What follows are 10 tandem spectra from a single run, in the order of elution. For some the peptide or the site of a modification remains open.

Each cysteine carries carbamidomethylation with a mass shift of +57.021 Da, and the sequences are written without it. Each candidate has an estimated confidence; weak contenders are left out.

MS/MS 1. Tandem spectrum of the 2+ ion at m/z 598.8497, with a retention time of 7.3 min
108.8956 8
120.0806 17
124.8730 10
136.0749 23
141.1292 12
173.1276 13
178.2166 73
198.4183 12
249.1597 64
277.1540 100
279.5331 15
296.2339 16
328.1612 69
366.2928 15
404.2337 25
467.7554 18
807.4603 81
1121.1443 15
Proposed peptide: LYLPTSYLVK (60%); alternatively other (40%)
Ion assignments: y7 = 807.4603, y7²⁺ = 404.2337, b2 = 277.1540, a2 = 249.1597, immonium Y = 136.0749

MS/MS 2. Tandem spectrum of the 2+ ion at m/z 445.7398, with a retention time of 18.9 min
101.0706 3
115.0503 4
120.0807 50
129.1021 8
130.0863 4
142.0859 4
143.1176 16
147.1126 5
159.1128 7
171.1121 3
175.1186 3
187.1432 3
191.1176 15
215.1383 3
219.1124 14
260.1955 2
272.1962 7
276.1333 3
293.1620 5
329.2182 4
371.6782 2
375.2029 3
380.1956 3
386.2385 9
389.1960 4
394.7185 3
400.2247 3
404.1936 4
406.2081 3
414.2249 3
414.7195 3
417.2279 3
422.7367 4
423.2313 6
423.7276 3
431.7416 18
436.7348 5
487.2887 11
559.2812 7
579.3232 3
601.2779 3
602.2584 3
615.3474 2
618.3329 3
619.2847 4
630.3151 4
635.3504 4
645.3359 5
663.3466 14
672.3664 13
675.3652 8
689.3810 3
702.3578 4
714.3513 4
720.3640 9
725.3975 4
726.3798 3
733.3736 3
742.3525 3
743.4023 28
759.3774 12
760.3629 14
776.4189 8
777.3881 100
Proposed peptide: unknown

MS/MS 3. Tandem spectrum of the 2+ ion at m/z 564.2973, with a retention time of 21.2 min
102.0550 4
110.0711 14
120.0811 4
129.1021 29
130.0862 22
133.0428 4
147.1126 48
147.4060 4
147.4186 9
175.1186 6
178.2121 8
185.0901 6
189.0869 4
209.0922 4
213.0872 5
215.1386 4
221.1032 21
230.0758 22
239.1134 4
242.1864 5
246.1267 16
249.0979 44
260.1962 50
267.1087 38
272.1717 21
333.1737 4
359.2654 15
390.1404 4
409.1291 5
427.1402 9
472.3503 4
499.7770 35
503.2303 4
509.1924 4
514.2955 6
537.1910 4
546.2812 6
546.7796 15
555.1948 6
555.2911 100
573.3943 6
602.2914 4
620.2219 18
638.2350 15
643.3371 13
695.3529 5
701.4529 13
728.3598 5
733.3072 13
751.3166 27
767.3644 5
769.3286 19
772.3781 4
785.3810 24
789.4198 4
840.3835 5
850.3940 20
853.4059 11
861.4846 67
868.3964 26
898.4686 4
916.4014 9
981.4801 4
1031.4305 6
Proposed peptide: no reliable match

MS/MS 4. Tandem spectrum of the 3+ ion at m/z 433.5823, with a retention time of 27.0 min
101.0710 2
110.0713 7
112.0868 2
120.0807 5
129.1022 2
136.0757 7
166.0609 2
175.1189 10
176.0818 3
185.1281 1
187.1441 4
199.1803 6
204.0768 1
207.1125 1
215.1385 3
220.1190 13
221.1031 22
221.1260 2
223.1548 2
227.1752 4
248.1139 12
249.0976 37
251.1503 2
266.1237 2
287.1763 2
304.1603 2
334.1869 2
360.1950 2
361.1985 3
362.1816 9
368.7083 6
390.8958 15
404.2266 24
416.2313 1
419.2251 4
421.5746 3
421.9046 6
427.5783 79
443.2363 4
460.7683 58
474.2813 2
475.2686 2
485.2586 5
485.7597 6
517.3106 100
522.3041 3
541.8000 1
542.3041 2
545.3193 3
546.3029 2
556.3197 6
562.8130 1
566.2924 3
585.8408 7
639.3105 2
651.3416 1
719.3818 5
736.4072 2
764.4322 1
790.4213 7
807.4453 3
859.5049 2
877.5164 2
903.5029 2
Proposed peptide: QHLLAYLRER (99%)
Modifications: none
Bonds covered: 8 of 9
Ion assignments: y1 = 175.1189, y2 = 304.1603, y4²⁺ = 287.1763, y5 = 736.4072, y5²⁺ = 368.7083, y6 = 807.4453, y6²⁺ = 404.2266, y7²⁺ = 460.7683, y8²⁺ = 517.3106, y9²⁺ = 585.8408, y9³⁺ = 390.8958, b2 = 266.1237, b9²⁺ = 562.8130, y3-NH3 = 443.2363, y4-NH3 = 556.3197, y5-NH3 = 719.3818, y5-NH3²⁺ = 360.1950, y6-NH3 = 790.4213, y7-NH3 = 903.5029, b2-H2O = 248.1139, b2-NH3 = 249.0976, b3-H2O = 361.1985, b3-NH3 = 362.1816, b4-H2O = 474.2813, b4-NH3 = 475.2686, b5-H2O = 545.3193, b5-NH3 = 546.3029, a1 = 101.0710, precursor-H2O³⁺ = 427.5783, internal LA = 185.1281, internal LL-CO = 199.1803, internal HL-CO = 223.1548, internal LL = 227.1752, internal HL = 251.1503, immonium H = 110.0713, immonium R-NH3 = 112.0868, immonium Y = 136.0757

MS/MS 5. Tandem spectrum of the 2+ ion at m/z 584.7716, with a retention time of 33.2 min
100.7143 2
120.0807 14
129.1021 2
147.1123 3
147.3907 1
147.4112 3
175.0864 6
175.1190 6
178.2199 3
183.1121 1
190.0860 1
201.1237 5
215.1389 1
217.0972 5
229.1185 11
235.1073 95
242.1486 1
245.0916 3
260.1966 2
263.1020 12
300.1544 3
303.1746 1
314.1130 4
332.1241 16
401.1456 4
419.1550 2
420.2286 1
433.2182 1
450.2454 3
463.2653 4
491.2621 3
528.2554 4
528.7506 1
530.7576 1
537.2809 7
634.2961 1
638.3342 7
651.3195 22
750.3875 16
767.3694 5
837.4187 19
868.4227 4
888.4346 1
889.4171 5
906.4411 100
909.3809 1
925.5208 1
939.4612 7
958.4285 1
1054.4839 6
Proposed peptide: unassigned

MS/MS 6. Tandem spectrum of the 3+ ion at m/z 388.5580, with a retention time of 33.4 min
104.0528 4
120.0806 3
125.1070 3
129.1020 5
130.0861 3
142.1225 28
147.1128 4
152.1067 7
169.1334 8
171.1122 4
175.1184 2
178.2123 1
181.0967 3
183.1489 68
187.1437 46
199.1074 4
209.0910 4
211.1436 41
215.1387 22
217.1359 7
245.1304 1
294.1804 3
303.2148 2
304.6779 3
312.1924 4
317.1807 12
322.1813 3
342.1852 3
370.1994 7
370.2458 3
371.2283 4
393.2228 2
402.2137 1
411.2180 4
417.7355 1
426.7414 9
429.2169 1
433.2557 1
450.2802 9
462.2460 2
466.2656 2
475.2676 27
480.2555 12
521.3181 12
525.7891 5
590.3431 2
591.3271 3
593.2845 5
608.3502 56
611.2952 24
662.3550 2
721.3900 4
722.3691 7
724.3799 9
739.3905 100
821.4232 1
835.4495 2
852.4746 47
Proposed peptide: ITPLMSAFRK (99%)
Modifications: none
Bonds covered: 9 of 9
Ion assignments: y1 = 147.1128, y2 = 303.2148, y3 = 450.2802, y4 = 521.3181, y5 = 608.3502, y5²⁺ = 304.6779, y6 = 739.3905, y6²⁺ = 370.1994, y7 = 852.4746, y7²⁺ = 426.7414, y8²⁺ = 475.2676, y8³⁺ = 317.1807, y9²⁺ = 525.7891, b2 = 215.1387, b3 = 312.1924, y1-H2O = 129.1020, y1-NH3 = 130.0861, y3-NH3 = 433.2557, y5-H2O = 590.3431, y5-NH3 = 591.3271, y6-NH3 = 722.3691, y7-NH3 = 835.4495, y7-H2O²⁺ = 417.7355, y8-H2O²⁺ = 466.2656, b3-H2O = 294.1804, a2 = 187.1437, internal TP-CO = 171.1122, internal TP-H2O = 181.0967, internal PL-CO = 183.1489, internal TP = 199.1074, internal PL = 211.1436, internal LM-CO = 217.1359, internal LM = 245.1304, internal PLM = 342.1852, internal PLMS = 429.2169, internal SAFR = 462.2460, immonium M = 104.0528, immonium F = 120.0806

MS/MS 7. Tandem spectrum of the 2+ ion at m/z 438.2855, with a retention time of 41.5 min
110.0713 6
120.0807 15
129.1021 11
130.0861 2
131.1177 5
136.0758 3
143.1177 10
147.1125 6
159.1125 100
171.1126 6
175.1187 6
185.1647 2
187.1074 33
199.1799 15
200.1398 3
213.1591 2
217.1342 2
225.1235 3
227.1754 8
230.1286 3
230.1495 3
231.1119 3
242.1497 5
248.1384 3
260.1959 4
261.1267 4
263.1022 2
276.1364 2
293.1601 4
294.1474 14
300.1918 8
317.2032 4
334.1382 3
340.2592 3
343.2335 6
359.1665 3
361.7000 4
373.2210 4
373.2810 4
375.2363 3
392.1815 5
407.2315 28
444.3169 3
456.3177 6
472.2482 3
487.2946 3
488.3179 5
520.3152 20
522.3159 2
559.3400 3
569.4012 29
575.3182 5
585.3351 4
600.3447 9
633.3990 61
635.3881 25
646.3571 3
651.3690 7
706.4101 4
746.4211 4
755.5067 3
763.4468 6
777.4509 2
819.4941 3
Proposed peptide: unassigned

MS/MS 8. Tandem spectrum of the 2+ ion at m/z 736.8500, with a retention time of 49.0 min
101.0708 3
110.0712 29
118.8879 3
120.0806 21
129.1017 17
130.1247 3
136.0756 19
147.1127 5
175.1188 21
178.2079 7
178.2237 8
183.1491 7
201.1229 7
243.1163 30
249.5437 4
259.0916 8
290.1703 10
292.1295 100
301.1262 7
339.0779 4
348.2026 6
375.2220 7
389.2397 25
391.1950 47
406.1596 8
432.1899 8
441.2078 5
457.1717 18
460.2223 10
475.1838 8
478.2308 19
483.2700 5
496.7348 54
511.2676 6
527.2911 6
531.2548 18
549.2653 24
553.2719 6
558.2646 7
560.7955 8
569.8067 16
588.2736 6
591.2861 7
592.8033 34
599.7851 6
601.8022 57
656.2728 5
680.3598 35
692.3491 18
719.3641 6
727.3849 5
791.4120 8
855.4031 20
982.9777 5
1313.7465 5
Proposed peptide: no reliable match

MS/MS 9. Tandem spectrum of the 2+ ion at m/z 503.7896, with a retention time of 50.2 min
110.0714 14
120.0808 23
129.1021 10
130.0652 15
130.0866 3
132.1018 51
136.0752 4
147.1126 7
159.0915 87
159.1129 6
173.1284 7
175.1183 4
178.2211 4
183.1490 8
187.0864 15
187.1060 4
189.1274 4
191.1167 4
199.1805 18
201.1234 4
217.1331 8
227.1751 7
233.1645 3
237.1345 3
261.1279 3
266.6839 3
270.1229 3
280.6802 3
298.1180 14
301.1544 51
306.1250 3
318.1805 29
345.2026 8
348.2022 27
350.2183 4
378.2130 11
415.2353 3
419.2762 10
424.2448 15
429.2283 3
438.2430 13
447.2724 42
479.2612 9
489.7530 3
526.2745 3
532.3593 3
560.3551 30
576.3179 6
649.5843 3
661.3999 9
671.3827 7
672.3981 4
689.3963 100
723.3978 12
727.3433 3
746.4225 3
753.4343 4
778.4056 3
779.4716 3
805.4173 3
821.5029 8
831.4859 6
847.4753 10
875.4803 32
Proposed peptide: unknown

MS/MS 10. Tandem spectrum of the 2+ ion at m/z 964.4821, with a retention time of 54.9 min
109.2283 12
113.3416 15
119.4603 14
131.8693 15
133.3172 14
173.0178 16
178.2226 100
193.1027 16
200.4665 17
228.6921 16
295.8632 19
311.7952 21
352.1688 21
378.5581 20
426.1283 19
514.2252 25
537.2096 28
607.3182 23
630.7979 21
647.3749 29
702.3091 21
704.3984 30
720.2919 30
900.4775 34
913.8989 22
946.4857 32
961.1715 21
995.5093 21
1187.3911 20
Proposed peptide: no confident match

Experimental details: Sample conditions: run type: standard; material: synthetic tryptic peptide pool. How were the spectra acquired? On Orbitrap Fusion ETD, using HCD. These are synthetic peptides, not a digest.